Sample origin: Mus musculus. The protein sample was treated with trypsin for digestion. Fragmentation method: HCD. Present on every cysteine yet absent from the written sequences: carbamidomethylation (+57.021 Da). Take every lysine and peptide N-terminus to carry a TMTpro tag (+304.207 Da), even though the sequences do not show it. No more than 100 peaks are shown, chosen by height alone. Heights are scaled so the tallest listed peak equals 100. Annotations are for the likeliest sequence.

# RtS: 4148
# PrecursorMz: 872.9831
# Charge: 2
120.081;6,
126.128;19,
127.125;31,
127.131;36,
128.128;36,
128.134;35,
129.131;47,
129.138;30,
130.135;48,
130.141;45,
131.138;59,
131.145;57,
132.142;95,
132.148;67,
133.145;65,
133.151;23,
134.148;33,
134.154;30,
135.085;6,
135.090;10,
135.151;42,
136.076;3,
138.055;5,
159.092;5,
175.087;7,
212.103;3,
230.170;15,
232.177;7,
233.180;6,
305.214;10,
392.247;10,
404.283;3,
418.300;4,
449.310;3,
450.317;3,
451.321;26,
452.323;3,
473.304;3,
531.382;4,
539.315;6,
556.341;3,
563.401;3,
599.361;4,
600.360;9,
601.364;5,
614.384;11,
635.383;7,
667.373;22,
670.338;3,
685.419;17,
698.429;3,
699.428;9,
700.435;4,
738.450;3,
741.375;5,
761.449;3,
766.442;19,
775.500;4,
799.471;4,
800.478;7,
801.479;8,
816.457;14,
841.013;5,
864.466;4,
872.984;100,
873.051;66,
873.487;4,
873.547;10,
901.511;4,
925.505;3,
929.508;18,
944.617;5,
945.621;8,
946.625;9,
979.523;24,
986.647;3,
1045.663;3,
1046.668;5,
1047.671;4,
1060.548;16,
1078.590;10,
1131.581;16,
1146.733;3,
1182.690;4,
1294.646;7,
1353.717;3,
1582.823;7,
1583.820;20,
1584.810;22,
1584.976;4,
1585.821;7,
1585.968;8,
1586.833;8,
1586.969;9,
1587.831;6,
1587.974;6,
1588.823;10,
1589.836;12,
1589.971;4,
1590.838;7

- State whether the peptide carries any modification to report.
  Nope.

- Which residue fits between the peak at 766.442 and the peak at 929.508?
  Taking the difference yields 163.066, in agreement with tyrosine (Y), residue mass 163.063.

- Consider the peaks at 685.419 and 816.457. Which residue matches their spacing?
  The spacing comes out at 131.038. That corresponds to methionine (M), residue mass 131.040.

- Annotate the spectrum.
  - 451.321: y1 +K
- 614.384: y2 +Y
- 685.419: y3 +A
- 816.457: y4 +M
- 979.523: y5 +Y
- 1078.590: y6 +V
- 1353.717: y8 +FQ
- 392.247: b1 +S
- 539.315: b2 +F
- 667.373: b3 +Q
- 766.442: b4 +V
- 929.508: b5 +Y
- 1060.548: b6 +M
- 1131.581: b7 +A
- 1294.646: b8 +Y
- 738.450: a4
- 901.511: a5
- 864.466: precursor-NH3^2+
- 872.984: precursor^2+
- 120.081: Imm-F
- 136.076: Imm-Y
- 305.214: cleaved tag
- 126.128: reporter ion
- 127.125: reporter ion
- 127.131: reporter ion
- 128.128: reporter ion
- 128.134: reporter ion
- 129.131: reporter ion
- 129.138: reporter ion
- 130.135: reporter ion
- 130.141: reporter ion
- 131.138: reporter ion
- 131.145: reporter ion
- 132.142: reporter ion
- 132.148: reporter ion
- 133.145: reporter ion
- 133.151: reporter ion
- 134.148: reporter ion
- 134.154: reporter ion
- 135.151: reporter ion
- 452.323: y1 iso1
- 873.487: precursor^2+ iso1

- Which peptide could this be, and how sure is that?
  SFQVYMAYK (prob. 0.99)

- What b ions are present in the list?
  b1, b2, b3, b4, b5, b6, b7 and b8.